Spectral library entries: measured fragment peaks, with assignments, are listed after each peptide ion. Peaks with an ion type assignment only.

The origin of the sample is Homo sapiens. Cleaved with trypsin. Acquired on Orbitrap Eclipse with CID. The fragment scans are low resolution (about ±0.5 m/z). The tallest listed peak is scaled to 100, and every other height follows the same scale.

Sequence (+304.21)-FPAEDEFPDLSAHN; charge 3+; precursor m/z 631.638
377.23	34	y7++
428.20	13	y4
432.84	12	b5++
451.10	38	y8++
497.39	60	b6++
523.23	17	y5-H2O
541.23	4	y5
570.81	82	b7++
572.78	7	y10++
610.48	5	b8-H2O++
619.44	5	b8++
620.28	10	b3
656.37	5	y6
676.93	7	b9++
733.51	20	b10++
749.40	14	b4
753.36	100	y7
754.37	22	y7 13C
777.01	8	b11++
881.00	17	b13++
900.43	13	y8
901.46	6	y8 13C
993.51	38	b6
994.49	10	b6 13C
1140.51	20	b7
1141.51	8	b7 13C
Probability correct: 0.99

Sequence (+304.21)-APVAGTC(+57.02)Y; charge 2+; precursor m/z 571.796
324.10	4	y2-H2O
342.07	39	y2
376.22	27	b1
377.19	3	b1 13C
443.14	9	y3
500.15	16	y4
501.23	3	y4 13C
544.39	26	a3
553.22	22	y5-H2O
562.88	100	parent-H2O++
643.39	24	b4
644.35	4	b4 13C
700.40	10	b5
767.31	16	y7
768.34	3	y7 13C
783.50	4	b6-H2O
801.45	56	b6
802.41	12	b6 13C
961.48	3	b7
Probability correct: 0.99

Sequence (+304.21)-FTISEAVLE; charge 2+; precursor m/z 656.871
243.17	15	y2-H2O
261.09	12	y2
360.20	11	y3
424.22	10	a1
431.19	11	y4
452.24	24	b1
553.31	21	b2
638.38	100	a3
647.73	26	parent-H2O++
760.34	28	y7
861.43	34	y8
862.38	14	y8 13C
953.52	38	b6
954.57	11	b6 13C
1052.63	83	b7
1053.61	20	b7 13C
Probability correct: 0.99

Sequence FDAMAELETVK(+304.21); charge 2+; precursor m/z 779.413
451.30	100	y1
452.29	9	y1 13C
550.35	20	y2
647.30	3	b6-H2O
651.49	28	y3
652.45	4	y3 13C
665.32	9	b6
666.36	5	b6 13C
770.23	9	parent-H2O++
893.53	11	y5
894.53	4	y5 13C
907.39	18	b8
908.57	6	b8 13C
990.42	8	b9-H2O
1008.39	12	b9
1022.50	8	y6
1089.49	47	b10-H2O
1090.51	13	b10-H2O 13C
1107.51	36	b10
1108.50	8	b10 13C
Probability correct: 0.99

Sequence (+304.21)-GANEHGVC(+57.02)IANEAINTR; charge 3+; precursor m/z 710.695
407.37	58	b5++
565.40	100	b8++
574.29	34	y5
621.94	69	b9++
657.47	71	b10++
676.32	77	b4
677.51	26	b4 13C
686.26	29	y6-NH3
778.90	52	b12++
813.34	32	b5
814.46	46	b13++
817.37	53	y7
818.40	22	y7 13C
871.24	32	b14++
888.39	90	y8
889.45	39	y8 13C
969.51	22	b7
978.69	19	b16++
1001.44	36	y9
1002.49	22	y9 13C
1161.48	60	y10
1162.49	39	y10 13C
1260.56	36	y11
1261.50	19	y11 13C
1317.51	33	y12
1318.53	19	y12 13C
Probability correct: 0.99